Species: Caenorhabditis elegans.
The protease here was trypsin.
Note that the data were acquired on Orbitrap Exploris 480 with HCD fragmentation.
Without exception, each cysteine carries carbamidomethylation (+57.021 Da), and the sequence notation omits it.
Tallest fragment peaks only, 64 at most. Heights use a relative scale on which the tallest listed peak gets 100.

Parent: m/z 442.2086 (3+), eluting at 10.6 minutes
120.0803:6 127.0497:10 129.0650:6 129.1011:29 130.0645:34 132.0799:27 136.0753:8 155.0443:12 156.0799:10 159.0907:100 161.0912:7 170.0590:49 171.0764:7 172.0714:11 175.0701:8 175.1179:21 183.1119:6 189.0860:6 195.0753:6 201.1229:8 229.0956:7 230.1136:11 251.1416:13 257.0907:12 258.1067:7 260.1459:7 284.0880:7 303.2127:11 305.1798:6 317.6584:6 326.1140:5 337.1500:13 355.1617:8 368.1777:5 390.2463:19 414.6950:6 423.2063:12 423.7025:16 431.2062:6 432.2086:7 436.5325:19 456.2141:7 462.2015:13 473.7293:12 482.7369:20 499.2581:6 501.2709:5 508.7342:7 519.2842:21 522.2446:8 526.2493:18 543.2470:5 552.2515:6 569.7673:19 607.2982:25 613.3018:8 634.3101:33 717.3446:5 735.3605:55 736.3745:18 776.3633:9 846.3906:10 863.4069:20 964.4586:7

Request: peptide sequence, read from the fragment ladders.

The precursor ion (m/z 442.2086, charge 3+) has a neutral mass of 1323.604 Da.

In the y series, reading runs from the C-terminus and begins at water plus a proton (19.018):
y1 175.1179: +156.1001 = R
y2 303.2127: +128.0948 = K
y3 390.2463: +87.0336 = S
y4 519.2842: +129.0379 = E
y5 634.3101: +115.0259 = D
y6 735.3605: +101.0504 = T
y7 863.4069: +128.0464 = Q
y8 964.4586: +101.0517 = T
Final y -> MH+: 360.15 = a gap (residues unknown)

What the steps support is [gap 360.15]TQTDESKR; they leave the rest open.

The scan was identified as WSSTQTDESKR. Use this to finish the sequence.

360.15 = WSS (calculated 360.143)
Whole peptide: calculated 1323.606 Da, measured 1323.604.

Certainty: 99%
Identified fragments:
175.1179,y1
303.2127,y2
390.2463,y3
519.2842,y4
260.1459,y4++
634.3101,y5
317.6584,y5++
735.3605,y6
368.1777,y6++
863.4069,y7
432.2086,y7++
964.4586,y8
482.7369,y8++
526.2493,y9++
569.7673,y10++
462.2015,b4
501.2709,y4-H2O
251.1416,y4-H2O++
717.3446,y6-H2O
846.3906,y7-NH3
423.2063,y7-H2O++
423.7025,y7-NH3++
473.7293,y8-H2O++
436.5325,parent-NH3+++
161.0912,int(ST-CO)
171.0764,int(ST-H2O)
175.0701,int(SS)
189.0860,int(ST)
230.1136,int(TQ)
159.0907,W immonium